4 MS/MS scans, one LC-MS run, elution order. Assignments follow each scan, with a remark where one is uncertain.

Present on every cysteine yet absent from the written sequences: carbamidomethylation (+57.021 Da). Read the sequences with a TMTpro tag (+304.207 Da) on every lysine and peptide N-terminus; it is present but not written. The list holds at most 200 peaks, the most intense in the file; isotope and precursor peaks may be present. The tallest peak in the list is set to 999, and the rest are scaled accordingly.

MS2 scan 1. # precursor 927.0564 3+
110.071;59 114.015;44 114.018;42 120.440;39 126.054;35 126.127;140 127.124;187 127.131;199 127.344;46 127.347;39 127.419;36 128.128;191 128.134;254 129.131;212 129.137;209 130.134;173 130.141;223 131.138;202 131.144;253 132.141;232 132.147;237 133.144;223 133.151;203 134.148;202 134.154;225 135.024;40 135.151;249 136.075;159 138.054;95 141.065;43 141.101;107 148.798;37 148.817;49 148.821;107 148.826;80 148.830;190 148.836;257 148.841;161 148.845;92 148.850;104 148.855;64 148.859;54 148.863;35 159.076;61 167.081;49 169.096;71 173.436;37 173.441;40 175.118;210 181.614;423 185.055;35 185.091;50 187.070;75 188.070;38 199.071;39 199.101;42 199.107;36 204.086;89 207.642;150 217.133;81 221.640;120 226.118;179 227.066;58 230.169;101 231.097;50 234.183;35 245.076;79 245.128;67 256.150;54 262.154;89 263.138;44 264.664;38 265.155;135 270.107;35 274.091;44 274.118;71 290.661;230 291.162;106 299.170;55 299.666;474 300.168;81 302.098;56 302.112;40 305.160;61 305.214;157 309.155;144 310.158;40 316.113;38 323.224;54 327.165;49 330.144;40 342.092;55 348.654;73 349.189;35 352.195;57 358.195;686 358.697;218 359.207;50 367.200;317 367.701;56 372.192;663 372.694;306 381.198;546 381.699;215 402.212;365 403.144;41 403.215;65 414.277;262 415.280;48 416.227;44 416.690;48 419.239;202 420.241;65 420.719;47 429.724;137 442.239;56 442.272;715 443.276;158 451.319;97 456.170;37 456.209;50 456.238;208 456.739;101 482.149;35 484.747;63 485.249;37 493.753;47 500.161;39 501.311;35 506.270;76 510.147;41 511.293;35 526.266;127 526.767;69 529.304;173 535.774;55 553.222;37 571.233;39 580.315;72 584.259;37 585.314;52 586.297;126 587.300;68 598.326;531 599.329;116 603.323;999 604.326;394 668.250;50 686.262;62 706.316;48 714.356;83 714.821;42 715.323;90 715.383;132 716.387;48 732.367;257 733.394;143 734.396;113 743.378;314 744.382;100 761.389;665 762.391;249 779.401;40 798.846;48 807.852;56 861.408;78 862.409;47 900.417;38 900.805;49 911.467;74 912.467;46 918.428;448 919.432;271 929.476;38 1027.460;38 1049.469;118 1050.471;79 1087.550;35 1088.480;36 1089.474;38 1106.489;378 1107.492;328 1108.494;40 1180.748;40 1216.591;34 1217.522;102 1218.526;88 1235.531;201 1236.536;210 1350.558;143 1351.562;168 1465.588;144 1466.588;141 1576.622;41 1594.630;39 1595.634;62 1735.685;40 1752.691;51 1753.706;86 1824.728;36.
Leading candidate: HSS[Phospho]YPAGTEDDEGMGEEPSPFR
Conf.: 98%
Other contenders: -
Elemental formula: C108[13C]7H169N28[15N]2O46PS
Interpreted peaks:
- 110.071: Imm-H
- 126.127: tag reporter
- 127.124: tag reporter
- 127.131: tag reporter
- 128.128: tag reporter
- 128.134: tag reporter
- 129.131: tag reporter
- 129.137: tag reporter
- 130.134: tag reporter
- 130.141: tag reporter
- 131.138: tag reporter
- 131.144: tag reporter
- 132.141: tag reporter
- 132.147: tag reporter
- 133.144: tag reporter
- 133.151: tag reporter
- 134.148: tag reporter
- 134.154: tag reporter
- 135.151: tag reporter
- 136.075: Imm-Y
- 141.065: int(GT-H2O)
- 141.101: int(PA-CO)
- 159.076: int(GT)
- 167.081: int(PS-H2O)
- 169.096: int(PA)
- 175.118: y1
- 185.091: int(PS)
- 187.070: int(EG)
- 221.640: b1++
- 226.118: int(PAG)
- 227.066: int(ED-H2O)
- 231.097: int(TE)
- 245.076: int(ED)
- 245.128: y4-NH3++
- 256.150: b2-H2O++
- 265.155: b2++
- 299.666: b3-H3PO4++
- 300.168: b3-H3PO4++ M+1
- 302.098: int(DEG)
- 305.160: y2-NH3
- 305.214: whole tag
- 316.113: int(GEE)
- 327.165: int(PAGT)
- 348.654: b3++
- 381.198: b4-H3PO4++
- 381.699: b4-H3PO4++ M+1
- 402.212: y3-NH3
- 403.144: int(GTED)
- 403.215: y3-NH3 M+1
- 414.277: a1
- 415.280: a1 M+1
- 419.239: y3
- 420.241: y3 M+1
- 429.724: b5-H3PO4++
- 442.272: b1
- 443.276: b1 M+1
- 456.209: int(PAGTE)
- 493.753: b7-H3PO4++
- 501.311: a2
- 506.270: y4
- 511.293: b2-H2O
- 529.304: b2
- 571.233: int(PAGTED)
- 584.259: b8-H2O++
- 585.314: y5-H2O
- 586.297: y5-NH3
- 587.300: y5-NH3 M+1
- 598.326: b3-H3PO4
- 599.329: b3-H3PO4 M+1
- 603.323: y5
- 604.326: y5 M+1
- 714.356: y6-H2O
- 732.367: y6
- 761.389: b4-H3PO4
- 762.391: b4-H3PO4 M+1
- 861.408: y7
- 862.409: y7 M+1
- 900.417: y8-H2O
- 918.428: y8
- 919.432: y8 M+1
- 929.476: b6-H3PO4
- 1027.460: b6
- 1049.469: y9
- 1050.471: y9 M+1
- 1087.550: b8-H3PO4
- 1088.480: y10-H2O
- 1106.489: y10
- 1107.492: y10 M+1
- 1108.494: y10 M+2
- 1216.591: b9-H3PO4
- 1217.522: y11-H2O
- 1218.526: y11-H2O M+1
- 1235.531: y11
- 1236.536: y11 M+1
- 1350.558: y12
- 1351.562: y12 M+1
- 1465.588: y13
- 1466.588: y13 M+1
- 1576.622: y14-H2O
- 1594.630: y14
- 1595.634: y14 M+1
- 1735.685: y16-NH3
- 1752.691: y16
- 1753.706: y16 M+1

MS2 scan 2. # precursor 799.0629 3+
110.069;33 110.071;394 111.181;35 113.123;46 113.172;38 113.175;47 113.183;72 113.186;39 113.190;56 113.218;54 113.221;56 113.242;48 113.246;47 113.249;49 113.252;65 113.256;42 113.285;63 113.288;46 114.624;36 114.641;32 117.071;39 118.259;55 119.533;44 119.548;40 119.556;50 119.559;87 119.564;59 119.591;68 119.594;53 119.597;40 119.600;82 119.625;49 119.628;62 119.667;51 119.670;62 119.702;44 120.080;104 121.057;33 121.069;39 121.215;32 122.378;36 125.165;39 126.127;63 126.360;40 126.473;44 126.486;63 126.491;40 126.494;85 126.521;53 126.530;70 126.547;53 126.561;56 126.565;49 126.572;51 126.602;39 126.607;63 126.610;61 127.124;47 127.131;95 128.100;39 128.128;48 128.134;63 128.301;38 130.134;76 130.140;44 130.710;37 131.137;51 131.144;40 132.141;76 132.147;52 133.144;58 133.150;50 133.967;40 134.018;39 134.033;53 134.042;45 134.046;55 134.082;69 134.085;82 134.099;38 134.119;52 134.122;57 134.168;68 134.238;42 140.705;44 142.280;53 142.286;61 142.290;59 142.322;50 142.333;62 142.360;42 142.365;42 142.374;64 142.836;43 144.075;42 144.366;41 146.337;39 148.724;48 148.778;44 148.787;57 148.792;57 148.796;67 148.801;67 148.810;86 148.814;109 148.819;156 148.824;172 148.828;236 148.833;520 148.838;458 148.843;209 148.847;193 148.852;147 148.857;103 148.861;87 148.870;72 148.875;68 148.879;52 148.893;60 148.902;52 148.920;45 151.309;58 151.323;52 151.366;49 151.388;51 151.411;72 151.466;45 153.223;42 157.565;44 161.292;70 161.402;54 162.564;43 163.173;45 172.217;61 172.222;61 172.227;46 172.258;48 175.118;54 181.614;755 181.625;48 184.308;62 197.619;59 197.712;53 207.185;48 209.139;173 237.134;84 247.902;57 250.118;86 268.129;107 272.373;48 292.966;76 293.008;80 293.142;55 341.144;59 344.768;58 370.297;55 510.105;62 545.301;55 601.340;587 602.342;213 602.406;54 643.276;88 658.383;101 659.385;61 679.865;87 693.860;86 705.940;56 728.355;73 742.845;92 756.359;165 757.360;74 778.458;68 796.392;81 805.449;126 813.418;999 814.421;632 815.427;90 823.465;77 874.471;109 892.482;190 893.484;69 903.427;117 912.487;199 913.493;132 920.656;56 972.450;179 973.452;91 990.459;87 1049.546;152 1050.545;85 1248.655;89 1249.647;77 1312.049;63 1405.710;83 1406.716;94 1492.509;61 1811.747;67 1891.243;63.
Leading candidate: GS[Phospho]GGLFSPSTAHVPDGALGQR
Conf.: 90%
Other contenders: -
Elemental formula: C94[13C]7H161N28[15N]2O35P
Interpreted peaks:
- 110.071: Imm-H
- 120.080: Imm-F
- 126.127: tag reporter
- 127.124: tag reporter
- 127.131: tag reporter
- 128.128: tag reporter
- 128.134: tag reporter
- 130.134: tag reporter
- 130.140: tag reporter
- 131.137: tag reporter
- 131.144: tag reporter
- 132.141: tag reporter
- 132.147: tag reporter
- 133.144: tag reporter
- 133.150: tag reporter
- 175.118: y1
- 341.144: int(PDGA)
- 545.301: b4-H3PO4
- 601.340: y6
- 602.342: y6 M+1
- 643.276: b4
- 658.383: b5-H3PO4
- 659.385: b5-H3PO4 M+1
- 756.359: b5
- 757.360: b5 M+1
- 796.392: y8-NH3
- 805.449: b6-H3PO4
- 813.418: y8
- 814.421: y8 M+1
- 815.427: y8 M+2
- 892.482: b7-H3PO4
- 893.484: b7-H3PO4 M+1
- 903.427: b6
- 912.487: y9
- 913.493: y9 M+1
- 972.450: b7-H2O
- 973.452: b7-H2O M+1
- 990.459: b7
- 1049.546: y10
- 1050.545: y10 M+1
- 1248.655: b11-H3PO4
- 1405.710: y14
- 1406.716: y14 M+1

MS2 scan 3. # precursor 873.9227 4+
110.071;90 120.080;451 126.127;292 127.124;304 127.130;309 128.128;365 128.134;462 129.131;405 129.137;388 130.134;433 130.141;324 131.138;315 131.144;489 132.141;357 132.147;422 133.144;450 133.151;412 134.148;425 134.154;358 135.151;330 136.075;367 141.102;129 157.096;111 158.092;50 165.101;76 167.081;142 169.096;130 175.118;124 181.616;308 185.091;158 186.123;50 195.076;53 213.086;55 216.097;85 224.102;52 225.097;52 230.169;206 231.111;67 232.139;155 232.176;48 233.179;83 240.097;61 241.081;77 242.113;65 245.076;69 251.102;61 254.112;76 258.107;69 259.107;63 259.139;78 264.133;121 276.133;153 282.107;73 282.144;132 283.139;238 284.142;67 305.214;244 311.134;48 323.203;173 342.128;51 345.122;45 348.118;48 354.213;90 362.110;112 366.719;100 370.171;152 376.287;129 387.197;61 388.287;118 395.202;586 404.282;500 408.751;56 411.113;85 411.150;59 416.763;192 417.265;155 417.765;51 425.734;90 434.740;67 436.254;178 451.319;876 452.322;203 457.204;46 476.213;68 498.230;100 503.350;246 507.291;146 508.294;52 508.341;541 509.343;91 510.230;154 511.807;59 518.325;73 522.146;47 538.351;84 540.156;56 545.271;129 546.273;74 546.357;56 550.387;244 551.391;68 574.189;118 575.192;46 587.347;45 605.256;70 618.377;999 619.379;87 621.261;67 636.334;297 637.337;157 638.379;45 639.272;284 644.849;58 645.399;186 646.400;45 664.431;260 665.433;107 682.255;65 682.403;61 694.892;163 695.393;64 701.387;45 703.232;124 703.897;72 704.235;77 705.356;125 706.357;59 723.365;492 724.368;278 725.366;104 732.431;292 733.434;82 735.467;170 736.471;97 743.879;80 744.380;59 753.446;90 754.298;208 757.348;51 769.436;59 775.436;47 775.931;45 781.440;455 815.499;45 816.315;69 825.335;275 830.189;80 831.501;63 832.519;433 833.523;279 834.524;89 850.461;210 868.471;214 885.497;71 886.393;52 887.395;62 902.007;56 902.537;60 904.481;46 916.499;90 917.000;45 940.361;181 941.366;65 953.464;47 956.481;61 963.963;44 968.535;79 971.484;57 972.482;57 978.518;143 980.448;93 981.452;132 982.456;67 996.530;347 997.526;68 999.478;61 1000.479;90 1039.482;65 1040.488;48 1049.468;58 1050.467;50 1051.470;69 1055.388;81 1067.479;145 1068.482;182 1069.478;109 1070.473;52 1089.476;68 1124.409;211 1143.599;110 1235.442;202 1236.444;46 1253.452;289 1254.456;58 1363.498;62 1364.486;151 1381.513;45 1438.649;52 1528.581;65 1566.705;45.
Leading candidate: MAESPCSPSGQQPPS[Phospho]PPSPDELPANVK
Conf.: 40%
Other contenders: MAESPCSPSGQQPPSPPS[Phospho]PDELPANVK, probability 35%; MAESPCSPS[Phospho]GQQPPSPPSPDELPANVK, probability 10%
The doubt is over which residue is modified.
Interpreted peaks, assuming the first:
- 126.127: tag reporter
- 127.124: tag reporter
- 127.130: tag reporter
- 128.128: tag reporter
- 128.134: tag reporter
- 129.131: tag reporter
- 129.137: tag reporter
- 130.134: tag reporter
- 130.141: tag reporter
- 131.138: tag reporter
- 131.144: tag reporter
- 132.141: tag reporter
- 132.147: tag reporter
- 133.144: tag reporter
- 133.151: tag reporter
- 134.148: tag reporter
- 134.154: tag reporter
- 135.151: tag reporter
- 224.102: int(PSG-H2O)
- 242.113: int(PSG)
- 264.133: int(PPS-H2O)
- 282.144: int(PPS)
- 283.139: int(PAN)
- 284.142: int(PAN) M+1
- 305.214: whole tag
- 342.128: int(PDE)
- 345.122: int(SPC)
- 362.110: int(PPS[Phospho])
- 370.171: int(PSGQ)
- 416.763: y5++
- 417.265: y5++ M+1
- 417.765: y5++ M+2
- 436.254: b1
- 451.319: y1
- 452.322: y1 M+1
- 498.230: int(PSGQQ)
- 507.291: b2
- 508.294: b2 M+1
- 550.387: y2
- 551.391: y2 M+1
- 636.334: b3
- 637.337: b3 M+1
- 664.431: y3
- 665.433: y3 M+1
- 705.356: b4-H2O
- 706.357: b4-H2O M+1
- 723.365: b4
- 724.368: b4 M+1
- 725.366: b4 M+2
- 735.467: y4
- 736.471: y4 M+1
- 775.436: y12-H2O++
- 775.931: y12-H2O++ M+1
- 815.499: y5-NH3
- 832.519: y5
- 833.523: y5 M+1
- 834.524: y5 M+2
- 956.481: y15-NH3++
- 980.448: b6
- 1039.482: a7
- 1040.488: a7 M+1
- 1049.468: b7-H2O
- 1050.467: b7-H2O M+1
- 1067.479: b7
- 1068.482: b7 M+1
- 1069.478: b7 M+2
- 1070.473: b7 M+3

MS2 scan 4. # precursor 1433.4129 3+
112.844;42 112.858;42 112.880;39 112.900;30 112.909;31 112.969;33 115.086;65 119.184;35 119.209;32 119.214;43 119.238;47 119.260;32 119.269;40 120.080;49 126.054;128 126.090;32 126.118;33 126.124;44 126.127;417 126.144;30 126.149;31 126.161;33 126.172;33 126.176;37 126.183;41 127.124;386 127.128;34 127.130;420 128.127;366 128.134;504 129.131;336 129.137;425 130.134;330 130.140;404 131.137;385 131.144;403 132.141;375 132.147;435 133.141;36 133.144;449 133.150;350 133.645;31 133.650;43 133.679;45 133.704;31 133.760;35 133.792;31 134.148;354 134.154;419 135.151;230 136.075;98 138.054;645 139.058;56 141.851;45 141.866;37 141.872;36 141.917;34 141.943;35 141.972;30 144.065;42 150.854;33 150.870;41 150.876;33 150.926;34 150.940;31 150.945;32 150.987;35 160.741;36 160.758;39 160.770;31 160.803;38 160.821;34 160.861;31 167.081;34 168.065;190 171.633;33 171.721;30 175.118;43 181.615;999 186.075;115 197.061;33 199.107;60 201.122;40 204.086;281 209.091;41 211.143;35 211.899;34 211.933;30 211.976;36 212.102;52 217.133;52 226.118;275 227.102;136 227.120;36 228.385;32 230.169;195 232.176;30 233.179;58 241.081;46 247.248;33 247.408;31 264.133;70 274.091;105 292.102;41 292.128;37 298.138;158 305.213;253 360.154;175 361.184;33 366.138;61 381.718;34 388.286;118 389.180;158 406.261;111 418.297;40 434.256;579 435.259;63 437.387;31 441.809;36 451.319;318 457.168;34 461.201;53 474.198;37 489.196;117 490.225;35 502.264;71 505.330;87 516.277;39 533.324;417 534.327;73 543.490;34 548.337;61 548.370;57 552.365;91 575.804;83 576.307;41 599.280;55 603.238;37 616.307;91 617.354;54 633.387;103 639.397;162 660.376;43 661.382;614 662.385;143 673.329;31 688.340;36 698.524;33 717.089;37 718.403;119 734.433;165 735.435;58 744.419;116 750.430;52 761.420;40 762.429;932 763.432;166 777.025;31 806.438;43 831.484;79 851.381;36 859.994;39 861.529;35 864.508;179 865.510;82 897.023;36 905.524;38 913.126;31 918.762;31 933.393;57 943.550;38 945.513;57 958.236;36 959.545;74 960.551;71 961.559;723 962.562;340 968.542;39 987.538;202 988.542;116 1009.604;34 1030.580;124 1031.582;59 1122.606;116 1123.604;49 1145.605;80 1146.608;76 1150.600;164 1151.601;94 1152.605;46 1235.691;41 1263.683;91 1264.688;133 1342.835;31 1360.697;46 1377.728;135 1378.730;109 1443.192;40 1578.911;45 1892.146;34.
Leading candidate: EVQTPQYLNPFDEPEAFVTIKDS[Phospho]PPQSTK
Conf.: 99%
Other contenders: -
Elemental formula: C173[13C]21H301N38[15N]6O62P
Interpreted peaks:
- 120.080: Imm-F
- 126.118: tag reporter
- 126.124: tag reporter
- 126.127: tag reporter
- 127.124: tag reporter
- 127.128: tag reporter
- 127.130: tag reporter
- 128.127: tag reporter
- 128.134: tag reporter
- 129.131: tag reporter
- 129.137: tag reporter
- 130.134: tag reporter
- 130.140: tag reporter
- 131.137: tag reporter
- 131.144: tag reporter
- 132.141: tag reporter
- 132.147: tag reporter
- 133.141: tag reporter
- 133.144: tag reporter
- 133.150: tag reporter
- 134.148: tag reporter
- 134.154: tag reporter
- 135.151: tag reporter
- 136.075: Imm-Y
- 199.107: int(TP)
- 201.122: int(VT)
- 209.091: int(EP-H2O)
- 212.102: int(NP)
- 226.118: int(PQ)
- 227.102: int(EP)
- 227.120: int(PQ) M+1
- 264.133: int(QY-CO)
- 292.128: int(QY)
- 298.138: int(PEA)
- 305.213: whole tag
- 360.154: int(PFD)
- 389.180: int(PQY)
- 406.261: a1
- 434.256: b1
- 435.259: b1 M+1
- 451.319: y1
- 474.198: int(NPFD)
- 489.196: int(PFDE)
- 490.225: int(TPQY)
- 502.264: int(PQYL)
- 505.330: a2
- 533.324: b2
- 534.327: b2 M+1
- 548.337: int(KD)
- 552.365: y2
- 616.307: int(PQYLN)
- 633.387: a3
- 639.397: y3
- 661.382: b3
- 662.385: b3 M+1
- 734.433: a4
- 735.435: a4 M+1
- 744.419: b4-H2O
- 750.430: y4-NH3
- 762.429: b4
- 763.432: b4 M+1
- 864.508: y5
- 865.510: y5 M+1
- 943.550: y6-H2O
- 945.513: y11++
- 959.545: a6
- 960.551: a6 M+1
- 961.559: y6
- 962.562: y6 M+1
- 987.538: b6
- 988.542: b6 M+1
- 1030.580: y7-H3PO4
- 1031.582: y7-H3PO4 M+1
- 1122.606: a7
- 1123.604: a7 M+1
- 1145.605: y8-H3PO4
- 1146.608: y8-H3PO4 M+1
- 1150.600: b7
- 1151.601: b7 M+1
- 1152.605: b7 M+2
- 1235.691: a8
- 1263.683: b8
- 1264.688: b8 M+1
- 1360.697: b9-NH3
- 1377.728: b9
- 1378.730: b9 M+1

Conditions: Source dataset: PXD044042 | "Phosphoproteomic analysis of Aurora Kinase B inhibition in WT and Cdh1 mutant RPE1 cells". Species: Homo sapiens. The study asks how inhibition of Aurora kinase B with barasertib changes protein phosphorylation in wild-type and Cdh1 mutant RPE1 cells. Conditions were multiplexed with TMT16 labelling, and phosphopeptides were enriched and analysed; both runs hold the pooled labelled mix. Urea lysis, reduction/alkylation, LysC/trypsin digestion, TMT16 labelling, pooling, Fe-NTA phosphopeptide enrichment, StageTip desalting; hrMS2 on Orbitrap Eclipse (flow-through fractionated by basic reverse phase for RTS-SPS-MS3). Sample conditions: strain: RPE1; material: cells; tmt mix: wild type and Cdh1 mutant, barasertib and untreated. The proteins had been digested by trypsin. Recorded with HCD fragmentation (instrument: Orbitrap Eclipse).